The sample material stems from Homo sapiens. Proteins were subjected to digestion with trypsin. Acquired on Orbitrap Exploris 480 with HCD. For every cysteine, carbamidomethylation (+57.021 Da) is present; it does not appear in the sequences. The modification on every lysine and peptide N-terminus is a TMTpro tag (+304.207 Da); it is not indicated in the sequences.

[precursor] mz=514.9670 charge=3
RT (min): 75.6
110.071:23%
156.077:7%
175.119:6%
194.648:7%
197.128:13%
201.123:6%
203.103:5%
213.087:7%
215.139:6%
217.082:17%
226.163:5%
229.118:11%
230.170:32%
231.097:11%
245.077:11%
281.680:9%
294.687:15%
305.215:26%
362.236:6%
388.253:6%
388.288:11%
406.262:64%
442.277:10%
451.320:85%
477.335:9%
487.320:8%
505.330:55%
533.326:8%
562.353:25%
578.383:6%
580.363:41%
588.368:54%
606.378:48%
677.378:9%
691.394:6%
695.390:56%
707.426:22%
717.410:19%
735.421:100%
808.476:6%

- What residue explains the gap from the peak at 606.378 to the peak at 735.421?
  The step is 129.043; glutamate (E) has residue mass 129.043 and matches it.

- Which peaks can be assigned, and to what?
  451.320: y1 +K
226.163: y1++
580.363: y2 +E
695.390: y3 +D
808.476: y4 +I
406.262: b1 +T
505.330: b2 +V
606.378: b3 +T
735.421: b4 +E
562.353: y2-H2O
281.680: y2-H2O++
677.378: y3-H2O
487.320: b2-H2O
588.368: b3-H2O
717.410: b4-H2O
477.335: a2
578.383: a3
707.426: a4
201.123: VT internal
203.103: TE-CO internal
213.087: TE-H2O internal
217.082: DE-CO internal
229.118: ID internal
231.097: TE internal
245.077: DE internal
305.215: intact tag

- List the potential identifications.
  TVTEIDEK (prob. 99%)

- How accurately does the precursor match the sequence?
  theoretical_mz=514.9672; error=-0.4 ppm.